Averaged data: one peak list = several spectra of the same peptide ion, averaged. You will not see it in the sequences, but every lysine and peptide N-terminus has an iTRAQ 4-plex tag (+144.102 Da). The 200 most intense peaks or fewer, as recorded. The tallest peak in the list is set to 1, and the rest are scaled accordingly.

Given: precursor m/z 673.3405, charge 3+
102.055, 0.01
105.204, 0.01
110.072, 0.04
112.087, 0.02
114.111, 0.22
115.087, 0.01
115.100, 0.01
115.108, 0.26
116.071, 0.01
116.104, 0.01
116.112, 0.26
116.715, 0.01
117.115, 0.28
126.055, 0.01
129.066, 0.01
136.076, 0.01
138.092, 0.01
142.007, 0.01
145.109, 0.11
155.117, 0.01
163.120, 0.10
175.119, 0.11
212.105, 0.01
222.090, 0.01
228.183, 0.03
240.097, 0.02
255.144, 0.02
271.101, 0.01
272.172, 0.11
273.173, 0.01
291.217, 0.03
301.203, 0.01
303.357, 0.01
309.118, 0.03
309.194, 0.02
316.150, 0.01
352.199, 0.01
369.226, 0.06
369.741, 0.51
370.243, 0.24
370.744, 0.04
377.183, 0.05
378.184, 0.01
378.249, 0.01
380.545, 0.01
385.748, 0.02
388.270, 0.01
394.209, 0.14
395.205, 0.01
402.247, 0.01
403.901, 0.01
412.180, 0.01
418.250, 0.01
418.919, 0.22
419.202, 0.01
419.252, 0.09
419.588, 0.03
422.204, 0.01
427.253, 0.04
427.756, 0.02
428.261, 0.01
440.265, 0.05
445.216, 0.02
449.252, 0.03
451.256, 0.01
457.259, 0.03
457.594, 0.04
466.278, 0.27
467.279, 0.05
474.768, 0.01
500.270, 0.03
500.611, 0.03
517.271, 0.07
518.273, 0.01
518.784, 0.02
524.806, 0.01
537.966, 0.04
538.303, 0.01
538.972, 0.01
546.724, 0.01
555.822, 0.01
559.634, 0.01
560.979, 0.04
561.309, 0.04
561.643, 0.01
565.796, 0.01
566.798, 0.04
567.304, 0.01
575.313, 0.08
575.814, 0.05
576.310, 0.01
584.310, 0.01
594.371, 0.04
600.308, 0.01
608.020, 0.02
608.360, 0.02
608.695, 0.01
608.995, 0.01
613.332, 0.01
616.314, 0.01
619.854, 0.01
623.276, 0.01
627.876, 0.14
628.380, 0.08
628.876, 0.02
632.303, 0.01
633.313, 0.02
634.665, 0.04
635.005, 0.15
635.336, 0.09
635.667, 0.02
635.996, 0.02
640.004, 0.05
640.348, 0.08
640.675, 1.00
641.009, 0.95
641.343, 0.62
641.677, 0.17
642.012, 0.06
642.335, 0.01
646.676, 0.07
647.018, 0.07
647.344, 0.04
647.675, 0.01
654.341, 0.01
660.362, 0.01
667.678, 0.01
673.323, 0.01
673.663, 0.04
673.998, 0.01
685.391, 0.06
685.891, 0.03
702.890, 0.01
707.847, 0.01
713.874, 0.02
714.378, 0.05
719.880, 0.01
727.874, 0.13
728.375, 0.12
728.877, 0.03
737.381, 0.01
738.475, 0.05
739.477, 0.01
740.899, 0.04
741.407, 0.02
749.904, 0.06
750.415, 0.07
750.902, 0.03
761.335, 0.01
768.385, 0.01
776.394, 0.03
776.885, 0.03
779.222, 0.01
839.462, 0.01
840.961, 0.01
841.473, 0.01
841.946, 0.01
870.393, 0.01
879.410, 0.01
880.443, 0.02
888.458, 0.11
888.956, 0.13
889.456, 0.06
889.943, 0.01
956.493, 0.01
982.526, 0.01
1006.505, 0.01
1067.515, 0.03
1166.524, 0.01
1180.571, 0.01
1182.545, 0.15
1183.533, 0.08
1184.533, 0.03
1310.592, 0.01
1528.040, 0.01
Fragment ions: Imm-E (102.055), Imm-H (110.072), Imm-R-NH3 (112.087), reporter (114.111), reporter (115.108), reporter (116.104), reporter (116.112), reporter (117.115), cleaved tag (145.109), y1 (175.119), y2-NH3 (255.144), y2 (272.172), y2 isotope (273.173), y3-NH3 (352.199), y3 (369.226), y5++ (369.741), y5++ isotope (370.243), y5++ 2nd isotope (370.744), int KE (402.247), y6-H2O++ (418.250), y6++ (427.253), y6++ isotope (427.756), y6++ 2nd isotope (428.261), y4-NH3 (449.252), y4 (466.278), y4 isotope (467.279), y10+++ (500.270), y10+++ isotope (500.611), int EDK (517.271), int EDK isotope (518.273), y8++ (627.876), y8++ isotope (628.380), y8++ 2nd isotope (628.876), int DKED (632.303), parent-H3PO4+++ (640.675), parent-H3PO4+++ isotope (641.009), parent-H3PO4+++ 2nd isotope (641.343), parent-H3PO4+++ 3rd isotope (641.677), y9++ (685.391), y9++ isotope (685.891), y5 (738.475), y5 isotope (739.477), y10-H2O++ (740.899), y10-H2O++ isotope (741.407), y10++ (749.904), y10++ isotope (750.415)
Peptide: HS(ph)AEDKEDKPPPR - 99%
Modifications: phosphorylation on S2; Calculated monoisotopic mass: 2016.9995 Da; Protein: Protein PRRC2B (Prrc2b, Q7TPM1); Position in protein: 478-490; Species: Mus musculus

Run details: Sample: Mus musculus. The spectra were recorded with HCD fragmentation.